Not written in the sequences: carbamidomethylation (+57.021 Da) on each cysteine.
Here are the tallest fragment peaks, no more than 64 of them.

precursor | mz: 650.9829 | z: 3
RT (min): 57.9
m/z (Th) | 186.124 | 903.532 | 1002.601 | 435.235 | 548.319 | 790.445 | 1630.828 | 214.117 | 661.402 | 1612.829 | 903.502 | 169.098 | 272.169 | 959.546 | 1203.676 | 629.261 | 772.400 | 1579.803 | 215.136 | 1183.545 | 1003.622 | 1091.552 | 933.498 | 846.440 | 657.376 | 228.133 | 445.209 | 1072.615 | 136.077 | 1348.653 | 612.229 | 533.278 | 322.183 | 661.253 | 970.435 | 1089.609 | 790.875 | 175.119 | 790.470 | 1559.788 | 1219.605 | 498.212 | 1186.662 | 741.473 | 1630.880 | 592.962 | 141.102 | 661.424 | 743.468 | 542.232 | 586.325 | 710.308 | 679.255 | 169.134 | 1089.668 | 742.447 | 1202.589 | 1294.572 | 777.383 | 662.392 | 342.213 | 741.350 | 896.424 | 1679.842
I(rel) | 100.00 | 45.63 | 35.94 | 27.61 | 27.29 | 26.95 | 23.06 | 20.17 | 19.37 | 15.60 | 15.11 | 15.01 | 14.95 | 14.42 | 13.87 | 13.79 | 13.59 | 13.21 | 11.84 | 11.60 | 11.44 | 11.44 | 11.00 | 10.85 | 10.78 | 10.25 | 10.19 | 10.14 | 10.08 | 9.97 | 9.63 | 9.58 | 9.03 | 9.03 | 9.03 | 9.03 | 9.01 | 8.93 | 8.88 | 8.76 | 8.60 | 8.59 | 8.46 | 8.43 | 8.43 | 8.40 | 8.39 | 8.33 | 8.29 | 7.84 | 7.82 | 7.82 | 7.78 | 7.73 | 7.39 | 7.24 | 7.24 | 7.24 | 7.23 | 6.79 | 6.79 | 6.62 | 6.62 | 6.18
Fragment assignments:
ion	m/z
y1	175.12
y5	586.33
y17^3+	592.96
y6	657.38
y14^2+	741.35
y7	772.40
y15^2+	790.88
b13	1294.57
y16	1679.84
Best candidate: SSPVVIDASTAIDAPSNLR, carrying a calcium ion in place of two protons (+37.947 Da) at an undetermined site - 0.40; or none of these - 0.60
Precursor neutral mass: 1949.927 Da

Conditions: The study covers Pan troglodytes and Pongo pygmaeus. Sample details: material: sperm cells. Digestion was done with trypsin. Instrument for these spectra: Orbitrap Fusion.